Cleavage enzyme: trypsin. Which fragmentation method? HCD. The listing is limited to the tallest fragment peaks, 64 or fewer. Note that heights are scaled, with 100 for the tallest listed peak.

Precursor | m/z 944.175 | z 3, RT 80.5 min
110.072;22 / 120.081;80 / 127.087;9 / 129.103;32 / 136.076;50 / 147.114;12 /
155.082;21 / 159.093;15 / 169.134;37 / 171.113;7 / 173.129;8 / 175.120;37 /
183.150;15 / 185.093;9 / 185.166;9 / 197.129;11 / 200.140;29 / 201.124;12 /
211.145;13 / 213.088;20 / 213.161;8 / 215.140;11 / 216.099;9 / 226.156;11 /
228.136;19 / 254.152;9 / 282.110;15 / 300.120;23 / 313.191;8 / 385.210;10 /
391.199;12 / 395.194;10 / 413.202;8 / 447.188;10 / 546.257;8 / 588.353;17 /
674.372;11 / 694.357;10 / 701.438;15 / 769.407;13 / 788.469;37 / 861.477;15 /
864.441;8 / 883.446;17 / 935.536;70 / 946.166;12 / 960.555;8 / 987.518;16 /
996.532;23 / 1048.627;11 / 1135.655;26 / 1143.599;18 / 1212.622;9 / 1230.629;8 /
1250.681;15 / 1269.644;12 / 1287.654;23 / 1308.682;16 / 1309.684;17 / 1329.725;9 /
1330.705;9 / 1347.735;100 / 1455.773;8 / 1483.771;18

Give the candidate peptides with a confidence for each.
NLYLQHNLFSGPVPDSIFSLSNLVR (probable, 90%)

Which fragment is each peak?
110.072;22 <immonium H> / 120.081;80 <immonium F> / 127.087;9 <internal GP-CO> / 129.103;32 <?> / 136.076;50 <immonium Y> / 147.114;12 <?> /
155.082;21 <internal GP> / 159.093;15 <?> / 169.134;37 <internal PV-CO> / 171.113;7 <?> / 173.129;8 <internal SI-CO> / 175.120;37 <y1+> /
183.150;15 <?> / 185.093;9 <internal PD-CO> / 185.166;9 <internal LV-CO> / 197.129;11 <internal PV> / 200.140;29 <a2+> / 201.124;12 <internal SI> /
211.145;13 <?> / 213.088;20 <internal PD> / 213.161;8 <internal LV> / 215.140;11 <?> / 216.099;9 <?> / 226.156;11 <?> /
228.136;19 <b2+> / 254.152;9 <internal GPV> / 282.110;15 <internal PDS-H2O> / 300.120;23 <internal PDS> / 313.191;8 <?> / 385.210;10 <b6++> /
391.199;12 <b3+> / 395.194;10 <?> / 413.202;8 <?> / 447.188;10 <?> / 546.257;8 <?> / 588.353;17 <y5+> /
674.372;11 <y12++> / 694.357;10 <?> / 701.438;15 <y6+> / 769.407;13 <b6+> / 788.469;37 <y7+> / 861.477;15 <?> /
864.441;8 <?> / 883.446;17 <b7+> / 935.536;70 <y8+> / 946.166;12 <?> / 960.555;8 <?> / 987.518;16 <?> /
996.532;23 <b8+> / 1048.627;11 <y9+> / 1135.655;26 <y10+> / 1143.599;18 <b9+> / 1212.622;9 <b10-H2O+> / 1230.629;8 <b10+> /
1250.681;15 <y11+> / 1269.644;12 <b11-H2O+> / 1287.654;23 <b11+> / 1308.682;16 <?> / 1309.684;17 <?> / 1329.725;9 <y12-H2O+> /
1330.705;9 <y12-NH3+> / 1347.735;100 <y12+> / 1455.773;8 <?> / 1483.771;18 <b13+>

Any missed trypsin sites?
No.

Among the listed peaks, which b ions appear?
b2, b3, b6, b7, b8, b9, b10, b11 and b13.

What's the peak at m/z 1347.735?
The peak at m/z 1347.735 is assigned to y12+, which represents the last 12 residues (PDSIFSLSNLVR), charge 1+.